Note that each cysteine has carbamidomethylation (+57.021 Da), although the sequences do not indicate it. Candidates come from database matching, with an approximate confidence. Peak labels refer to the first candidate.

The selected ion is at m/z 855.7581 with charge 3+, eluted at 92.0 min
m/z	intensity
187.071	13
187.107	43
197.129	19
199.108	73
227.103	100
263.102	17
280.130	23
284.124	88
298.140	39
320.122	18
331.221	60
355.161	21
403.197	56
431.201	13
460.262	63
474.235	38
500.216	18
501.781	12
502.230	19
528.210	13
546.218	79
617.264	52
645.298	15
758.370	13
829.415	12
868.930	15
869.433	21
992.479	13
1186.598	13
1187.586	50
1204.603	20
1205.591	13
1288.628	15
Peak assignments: b3-H2O = 280.130 | internal PEG = 284.124 | b3 = 298.140 | internal GFD = 320.122 | y2 = 331.221 | b4 = 355.161 | y3 = 460.262 | a5 = 474.235 | b5 = 502.230 | internal PEGFD = 546.218 | b6 = 617.264 | y5-NH3 = 645.298 | b8 = 829.415 | y17++ = 868.930 | y17++ isotope = 869.433 | y11-H2O = 1186.598 | y11-NH3 = 1187.586 | y11 = 1204.603 | y12-NH3 = 1288.628
Matches:
  APEGFDVLASTTATPVAAFGSDERR 90%
Elemental formula: C111H173N31O39
Calculated mass: 2564.2507 Da
Precursor mass error: +0.7 ppm
Intensity explained: 61%
Backbone bonds with an ion: 8 of 24
Precursor neutral mass: 2564.252 Da

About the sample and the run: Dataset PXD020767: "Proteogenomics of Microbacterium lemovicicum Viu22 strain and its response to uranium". Sample from Microbacterium sp. LEw-1055. Conditions of this sample: strain: Viu22. Protease: trypsin. Which instrument? Q Exactive HF.